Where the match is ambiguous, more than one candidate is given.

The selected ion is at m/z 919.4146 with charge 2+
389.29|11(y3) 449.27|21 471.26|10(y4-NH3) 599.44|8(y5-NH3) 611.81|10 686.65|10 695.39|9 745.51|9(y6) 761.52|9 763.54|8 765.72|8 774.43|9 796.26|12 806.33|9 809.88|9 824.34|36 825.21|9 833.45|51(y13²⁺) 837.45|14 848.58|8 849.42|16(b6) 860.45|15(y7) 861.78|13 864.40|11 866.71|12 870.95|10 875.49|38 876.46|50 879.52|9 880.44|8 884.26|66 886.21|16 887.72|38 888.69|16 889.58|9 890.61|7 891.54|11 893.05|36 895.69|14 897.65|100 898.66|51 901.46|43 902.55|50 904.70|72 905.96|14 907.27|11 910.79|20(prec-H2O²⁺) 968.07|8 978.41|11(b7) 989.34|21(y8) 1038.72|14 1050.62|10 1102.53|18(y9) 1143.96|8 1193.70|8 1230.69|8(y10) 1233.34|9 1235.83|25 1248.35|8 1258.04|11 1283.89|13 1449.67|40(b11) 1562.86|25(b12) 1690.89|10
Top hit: (carb)-EQFC(cam)QLEDEQVIEK
Posterior probability: 90%
Also possible: none
Theoretical neutral mass: 1836.8200 Da; Mass error: -2.9 ppm; Cleavages seen: 8 of 13; Source protein: RNA polymerase sigma-H factor (sigH, P17869); Position in protein: 13-26; Protein's organism: Bacillus subtilis

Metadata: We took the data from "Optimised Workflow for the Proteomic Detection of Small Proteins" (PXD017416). Species: Bacillus subtilis subsp. subtilis str. 168. Experimental condition: strain: 168 trp+; material: cells; extract: Lys-C digest; method: LTQ Orbitrap Elite, CID. Fragmentation used: CID. Fragment masses are of low resolution, good to about 0.5 m/z.